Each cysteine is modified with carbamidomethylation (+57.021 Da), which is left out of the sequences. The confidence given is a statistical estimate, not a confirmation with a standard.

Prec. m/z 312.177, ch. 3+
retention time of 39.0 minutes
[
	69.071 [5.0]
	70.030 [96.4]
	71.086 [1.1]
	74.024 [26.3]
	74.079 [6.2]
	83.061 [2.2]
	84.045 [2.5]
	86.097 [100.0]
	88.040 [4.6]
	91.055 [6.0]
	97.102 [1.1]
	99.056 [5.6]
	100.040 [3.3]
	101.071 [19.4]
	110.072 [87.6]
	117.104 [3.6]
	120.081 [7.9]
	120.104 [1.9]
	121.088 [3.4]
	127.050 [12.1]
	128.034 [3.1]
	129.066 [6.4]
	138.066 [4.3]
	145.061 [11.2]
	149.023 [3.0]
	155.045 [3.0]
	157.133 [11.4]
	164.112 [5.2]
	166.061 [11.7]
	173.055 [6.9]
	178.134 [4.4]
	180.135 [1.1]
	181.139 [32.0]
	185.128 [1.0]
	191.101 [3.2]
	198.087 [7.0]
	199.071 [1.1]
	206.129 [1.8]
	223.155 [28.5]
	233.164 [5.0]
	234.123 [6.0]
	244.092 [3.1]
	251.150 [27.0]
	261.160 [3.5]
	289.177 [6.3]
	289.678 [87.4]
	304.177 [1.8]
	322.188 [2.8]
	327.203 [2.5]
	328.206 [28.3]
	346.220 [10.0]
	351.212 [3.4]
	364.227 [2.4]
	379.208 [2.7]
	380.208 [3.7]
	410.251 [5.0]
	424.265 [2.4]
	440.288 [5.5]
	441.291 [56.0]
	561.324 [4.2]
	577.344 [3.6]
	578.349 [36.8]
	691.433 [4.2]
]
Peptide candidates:
* DQIKKM(+15.99)R - 0.50
Observed mass: 933.509 Da
Marked peaks:
immonium Q-NH3 84.045
immonium L/I 86.097
a1 88.040
immonium Q 101.071
b2 244.092
y4++ 289.678
y5++ 346.220
y6++ 410.251
y4-NH3 561.324
y4 578.349
y5 691.433

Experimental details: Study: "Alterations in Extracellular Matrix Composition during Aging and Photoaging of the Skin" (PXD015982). organism=Homo sapiens. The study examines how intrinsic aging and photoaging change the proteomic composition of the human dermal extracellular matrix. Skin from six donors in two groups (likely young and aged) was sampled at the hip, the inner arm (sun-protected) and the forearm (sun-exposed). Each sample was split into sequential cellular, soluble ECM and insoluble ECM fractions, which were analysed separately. Conditions of this sample: material: skin, inner arm (sun-protected). Proteins were cut into peptides with trypsin. The mass spectrometer used for acquisition was LTQ Orbitrap Velos.